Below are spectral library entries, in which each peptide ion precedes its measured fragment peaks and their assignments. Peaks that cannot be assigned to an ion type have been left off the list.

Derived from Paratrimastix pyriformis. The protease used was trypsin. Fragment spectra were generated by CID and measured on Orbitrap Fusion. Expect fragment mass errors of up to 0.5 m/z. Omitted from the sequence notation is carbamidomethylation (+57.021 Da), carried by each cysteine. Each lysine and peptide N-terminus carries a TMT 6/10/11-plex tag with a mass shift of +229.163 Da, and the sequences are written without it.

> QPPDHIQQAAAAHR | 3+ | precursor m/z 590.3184
  peak 358.36 / 20 "b1"
  peak 402.83 / 100 "b5^2"
  peak 459.37 / 44 "b6^2"
  peak 483.19 / 13 "y9^2"
  peak 523.25 / 42 "b7^2"
  peak 525.16 / 28 "y5"
  peak 552.03 / 29 "y10^2"
  peak 596.32 / 17 "y6"
  peak 622.78 / 38 "b9^2"
  peak 667.43 / 36 "b4"
  peak 694.02 / 23 "b11^2"
  peak 706.43 / 39 "y13^2"
  peak 724.41 / 52 "y7"
  peak 804.26 / 21 "b5"
  peak 852.45 / 62 "y8"
  peak 853.39 / 14 "y8 iso1"
Certainty: 0.99

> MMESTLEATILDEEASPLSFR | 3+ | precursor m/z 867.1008
  peak 322.30 / 8 "y2"
  peak 409.18 / 18 "y3"
  peak 619.31 / 100 "y5"
  peak 620.40 / 26 "y5 iso1"
  peak 659.79 / 35 "b10-H2O^2"
  peak 668.96 / 26 "b10^2"
  peak 706.38 / 95 "y6"
  peak 707.50 / 32 "y6 iso1"
  peak 725.58 / 36 "b11^2"
  peak 777.28 / 14 "y7"
  peak 847.54 / 14 "b13^2"
  peak 912.10 / 56 "b14^2"
  peak 922.27 / 8 "b6"
  peak 947.32 / 38 "b15^2"
  peak 990.39 / 10 "y18^2"
  peak 991.34 / 85 "b16^2"
  peak 1096.45 / 8 "b18^2"
  peak 1122.55 / 9 "b8"
  peak 1139.88 / 15 "b19^2"
  peak 1150.52 / 14 "y10"
  peak 1223.65 / 11 "b9"
  peak 1318.73 / 9 "b10-H2O"
  peak 1336.76 / 14 "b10"
Certainty: 0.99

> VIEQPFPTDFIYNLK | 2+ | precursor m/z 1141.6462
  peak 329.29 / 17 "b1"
  peak 376.28 / 15 "y1"
  peak 442.43 / 29 "b2"
  peak 571.31 / 83 "b3"
  peak 572.47 / 28 "b3 iso1"
  peak 603.37 / 18 "y3"
  peak 671.50 / 15 "a4"
  peak 699.35 / 100 "b4"
  peak 700.47 / 28 "b4 iso1"
  peak 766.52 / 24 "y4"
  peak 792.74 / 18 "y11^2"
  peak 796.45 / 28 "b5"
  peak 915.56 / 17 "a6"
  peak 943.49 / 46 "b6"
  peak 944.39 / 27 "b6 iso1"
  peak 1026.65 / 46 "y6"
  peak 1027.80 / 35 "y6 iso1"
  peak 1256.70 / 33 "b9"
  peak 1339.82 / 48 "y9"
  peak 1583.98 / 77 "y11"
  peak 1695.04 / 20 "y12-NH3"
Certainty: 0.99

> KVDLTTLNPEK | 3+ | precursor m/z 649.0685
  peak 376.30 / 17 "y1"
  peak 401.28 / 38 "b3^2"
  peak 508.40 / 10 "b5^2"
  peak 558.94 / 27 "b6^2"
  peak 602.39 / 69 "y3"
  peak 615.39 / 46 "b7^2"
  peak 672.52 / 100 "b8^2"
  peak 716.42 / 29 "y4"
  peak 801.52 / 28 "b3"
  peak 802.38 / 10 "b3 iso1"
  peak 829.39 / 10 "y5"
Certainty: 0.99

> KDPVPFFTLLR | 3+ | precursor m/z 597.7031
  peak 351.94 / 100 "b2^2"
  peak 449.97 / 14 "b4^2"
  peak 545.64 / 3 "y9^2"
  peak 696.16 / 5 "b8^2"
  peak 752.59 / 3 "b9^2"
  peak 809.25 / 2 "b10^2"
  peak 893.53 / 8 "y7"
  peak 894.61 / 5 "y7 iso1"
  peak 1089.76 / 20 "y9"
Certainty: 0.99